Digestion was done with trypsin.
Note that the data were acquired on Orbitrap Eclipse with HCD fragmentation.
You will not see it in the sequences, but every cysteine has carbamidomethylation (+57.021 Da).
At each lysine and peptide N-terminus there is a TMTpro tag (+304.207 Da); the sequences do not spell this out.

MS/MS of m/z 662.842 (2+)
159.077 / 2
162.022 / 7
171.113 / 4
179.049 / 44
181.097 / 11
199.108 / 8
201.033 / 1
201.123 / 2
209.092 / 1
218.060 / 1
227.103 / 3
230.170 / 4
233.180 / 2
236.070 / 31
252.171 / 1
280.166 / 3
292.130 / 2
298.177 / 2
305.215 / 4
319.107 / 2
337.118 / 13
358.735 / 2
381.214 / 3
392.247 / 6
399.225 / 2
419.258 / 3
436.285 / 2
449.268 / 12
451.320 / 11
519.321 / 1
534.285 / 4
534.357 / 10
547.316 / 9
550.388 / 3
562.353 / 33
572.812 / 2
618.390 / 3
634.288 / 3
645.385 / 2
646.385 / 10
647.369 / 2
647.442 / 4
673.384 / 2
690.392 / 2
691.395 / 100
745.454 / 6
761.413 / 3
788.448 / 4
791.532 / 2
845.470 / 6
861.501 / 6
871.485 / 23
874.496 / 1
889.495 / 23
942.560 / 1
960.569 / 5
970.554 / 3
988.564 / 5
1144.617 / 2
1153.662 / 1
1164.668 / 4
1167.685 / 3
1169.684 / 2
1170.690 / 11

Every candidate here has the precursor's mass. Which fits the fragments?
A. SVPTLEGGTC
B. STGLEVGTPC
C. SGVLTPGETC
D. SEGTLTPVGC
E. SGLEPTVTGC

The answer is E.

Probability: 99%
Peak assignments: 691.40 (b4), 179.05 (y1), 562.35 (b3), 236.07 (y2), 871.49 (b6-18), 889.50 (b6), 337.12 (y3), 449.27 (b2), 181.10 (internal PT-18), 534.36 (a3), 199.11 (internal PT), 392.25 (b1), 861.50 (a6), 960.57 (a7), 988.56 (b7), 305.22 (cleaved tag), 171.11 (internal GL), 788.45 (b5), 280.17 (internal PTV-18), 634.29 (y6), 970.55 (b7-18), 227.10 (internal EP), 399.23 (internal PTVT), 319.11 (y3-18), 673.38 (b4-18), 159.08 (internal TG), 201.12 (internal TV), 298.18 (internal PTV), 218.06 (y2-18), 209.09 (internal EP-18)